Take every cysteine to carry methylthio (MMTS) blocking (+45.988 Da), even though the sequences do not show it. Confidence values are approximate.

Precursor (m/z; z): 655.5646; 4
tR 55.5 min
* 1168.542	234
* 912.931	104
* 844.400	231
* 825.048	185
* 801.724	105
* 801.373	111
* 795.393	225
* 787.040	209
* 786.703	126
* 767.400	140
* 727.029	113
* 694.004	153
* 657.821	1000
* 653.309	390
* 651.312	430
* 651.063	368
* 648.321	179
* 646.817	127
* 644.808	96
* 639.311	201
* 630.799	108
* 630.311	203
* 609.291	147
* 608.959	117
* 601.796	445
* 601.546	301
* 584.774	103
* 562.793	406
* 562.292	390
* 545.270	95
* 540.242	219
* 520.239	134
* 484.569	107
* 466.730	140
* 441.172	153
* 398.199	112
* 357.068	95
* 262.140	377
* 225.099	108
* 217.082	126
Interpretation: TN[+0.9840]SHVKEELEHPGVEHFKEEDK, high
Elemental formula: C113H171N31O41
Precursor mass error: +1.7 ppm
Intensity explained: 78%
Backbone bonds with an ion: 12 of 21
Organism: Homo sapiens
Residues whose order the peaks leave open: T1-N2, S3-H4, E7-E10, G13-E15, K18-E20
Ion assignments:
mz,ion
657.821,y11 2+
601.796,y20 4+ isotope
651.312,y16 3+
653.309,b11 2+
262.140,y2
651.063,precursor-H2O 4+
601.546,y20 4+
1168.542,b10
844.400,b15 2+
795.393,y6
540.242,b5
787.040,b20 3+ isotope
630.311,y5-H2O
825.048,b21 3+
648.321,y5
441.172,b4
694.004,y17 3+
609.291,y10 2+
466.730,y7 2+
217.082,b2
786.703,b20 3+
608.959,b16 3+
727.029,y18 3+
398.199,y6 2+
225.099,internal-SH
484.569,y12 3+
801.724,y20 3+
912.931,b16 2+
584.774,b10 2+

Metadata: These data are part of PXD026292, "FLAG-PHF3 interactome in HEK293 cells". Source organism: Homo sapiens. Sample conditions: strain: HEK293T; material: cells (anti-FLAG immunoprecipitate); time: 48 h after transfection. The protease here was trypsin. Instrument: Q Exactive (fragmentation by HCD).